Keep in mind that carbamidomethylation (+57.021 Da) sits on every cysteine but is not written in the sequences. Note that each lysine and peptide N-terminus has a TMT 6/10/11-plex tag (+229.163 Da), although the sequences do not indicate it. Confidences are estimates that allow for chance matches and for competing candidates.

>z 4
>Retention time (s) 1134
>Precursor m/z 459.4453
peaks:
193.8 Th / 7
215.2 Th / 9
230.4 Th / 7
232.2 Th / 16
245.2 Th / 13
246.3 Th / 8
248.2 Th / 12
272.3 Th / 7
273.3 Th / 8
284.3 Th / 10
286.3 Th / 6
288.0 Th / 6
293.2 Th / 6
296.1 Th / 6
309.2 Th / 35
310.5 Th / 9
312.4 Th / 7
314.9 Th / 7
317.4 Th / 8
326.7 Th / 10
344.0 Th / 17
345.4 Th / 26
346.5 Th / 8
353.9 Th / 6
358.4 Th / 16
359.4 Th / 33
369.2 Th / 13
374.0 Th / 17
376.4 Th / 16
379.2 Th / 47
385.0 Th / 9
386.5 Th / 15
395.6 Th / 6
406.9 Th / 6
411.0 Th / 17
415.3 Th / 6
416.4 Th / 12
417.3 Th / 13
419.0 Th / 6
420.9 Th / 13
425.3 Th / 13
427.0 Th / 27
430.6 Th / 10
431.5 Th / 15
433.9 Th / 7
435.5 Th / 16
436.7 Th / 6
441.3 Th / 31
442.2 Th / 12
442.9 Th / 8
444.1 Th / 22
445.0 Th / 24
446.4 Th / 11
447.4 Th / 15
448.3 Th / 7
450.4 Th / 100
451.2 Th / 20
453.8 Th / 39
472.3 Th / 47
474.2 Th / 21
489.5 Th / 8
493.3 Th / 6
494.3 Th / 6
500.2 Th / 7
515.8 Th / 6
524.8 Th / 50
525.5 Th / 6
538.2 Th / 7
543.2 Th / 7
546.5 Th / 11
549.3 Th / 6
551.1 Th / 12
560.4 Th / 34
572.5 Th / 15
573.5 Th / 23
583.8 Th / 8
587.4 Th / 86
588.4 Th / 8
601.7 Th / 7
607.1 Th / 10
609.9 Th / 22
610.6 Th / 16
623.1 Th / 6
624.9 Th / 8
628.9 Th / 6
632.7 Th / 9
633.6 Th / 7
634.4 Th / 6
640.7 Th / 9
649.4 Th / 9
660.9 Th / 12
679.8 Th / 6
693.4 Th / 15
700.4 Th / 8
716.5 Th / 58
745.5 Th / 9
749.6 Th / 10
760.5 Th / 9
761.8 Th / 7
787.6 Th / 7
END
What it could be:
1) ELDEATESNEAM(+15.99)GR, carrying a calcium ion in place of two protons (+37.947 Da) at an undetermined site, probability 0.90
Protein match: Myosin-11 (Myh11, O08638)
Organism: Mus musculus
Observed mass: 1833.752 Da
Fragment assignments: y2 (232.2); y5++ (309.2); b1 (359.4); y3 (379.2); y4 (450.4); b2 (472.3); y8++ (474.2); y9++ (524.8); y10++ (560.4); b3 (587.4); b3 isotope (588.4); b9++ (609.9); y11++ (624.9); b10++ (693.4); b4 (716.5); b5 (787.6)

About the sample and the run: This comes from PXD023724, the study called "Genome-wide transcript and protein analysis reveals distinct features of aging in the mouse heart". Taxonomy: Mus musculus. Whole hearts lysed in SDS buffer, reduced/alkylated, methanol/chloroform precipitated, Lys-C/trypsin digested, TMT 10-plex labelled, basic reversed-phase fractionated into 24 fractions, LC-MS/MS on Orbitrap Fusion. Protease: trypsin. Recorded with CID fragmentation (instrument: Orbitrap Fusion). Fragment masses are of low resolution, good to about 0.5 m/z.